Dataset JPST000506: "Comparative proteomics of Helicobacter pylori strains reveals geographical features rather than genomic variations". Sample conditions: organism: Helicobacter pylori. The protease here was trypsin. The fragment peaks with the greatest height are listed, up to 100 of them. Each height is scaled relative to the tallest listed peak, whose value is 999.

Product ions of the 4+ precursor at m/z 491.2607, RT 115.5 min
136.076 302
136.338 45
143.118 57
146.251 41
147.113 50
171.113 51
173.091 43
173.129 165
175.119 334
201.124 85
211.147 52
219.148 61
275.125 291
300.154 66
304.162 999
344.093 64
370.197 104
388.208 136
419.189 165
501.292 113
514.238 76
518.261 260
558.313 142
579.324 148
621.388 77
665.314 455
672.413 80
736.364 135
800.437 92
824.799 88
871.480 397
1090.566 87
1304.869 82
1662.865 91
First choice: HHLIGLEAINQAFVDER
Confidence: confident
Calculated mass: 1961.0119 Da
Precursor mass error: +0.9 ppm
Backbone bonds with an ion: 12 of 16
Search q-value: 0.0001
Neutral mass: 1961.014 Da
Order taken from the database: L6-E7, I9-Q11
Ion assignments: y2 304.162, y5 665.314, b8 871.480, y1 175.119, b2 275.125, y4 518.261, y3 419.189, b5 558.313, b3 388.208, y6 736.364, b4 501.292, b3-H2O 370.197, b7 800.437, internal GLE 300.154, internal IG-CO 143.118, internal IG 171.113